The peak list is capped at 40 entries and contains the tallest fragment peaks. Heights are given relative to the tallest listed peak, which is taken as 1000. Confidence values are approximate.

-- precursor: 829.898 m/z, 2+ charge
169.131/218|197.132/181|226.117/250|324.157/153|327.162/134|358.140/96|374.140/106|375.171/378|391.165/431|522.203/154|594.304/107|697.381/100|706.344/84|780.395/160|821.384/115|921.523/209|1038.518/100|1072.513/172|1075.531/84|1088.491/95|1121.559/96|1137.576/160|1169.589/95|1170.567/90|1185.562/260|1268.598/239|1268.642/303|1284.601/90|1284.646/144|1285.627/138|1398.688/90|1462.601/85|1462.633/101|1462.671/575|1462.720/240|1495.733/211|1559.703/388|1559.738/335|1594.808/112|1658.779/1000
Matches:
#1 VPPEWKALTDM[Oxidation]PQM - tentative, 55%
#2 VPPEWKALTDMPQM[Oxidation] - doubtful, 30%
From protein: Fibrinogen alpha chain (FGA, P02671)
Peak identities for the first candidate: a2 at 169.131, b2 at 197.132, internal PPE at 324.157, y3-NH3 at 358.140, y3 at 375.171, y4 at 522.203, precursor-NH3²⁺ at 821.384, b8 at 921.523, b10 at 1137.576, b11 at 1284.646, y12 at 1462.671, y13-CH4SO at 1495.733, y13 at 1559.738

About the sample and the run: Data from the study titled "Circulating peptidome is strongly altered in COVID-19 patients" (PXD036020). Organism(s): Homo sapiens. Sample conditions: material: citrate plasma; extract: peptides (anion exchange enrichment, C18 SPE); clinical group: mild COVID-19. Measurement was carried out with no protease digestion. Which instrument? Q Exactive Plus.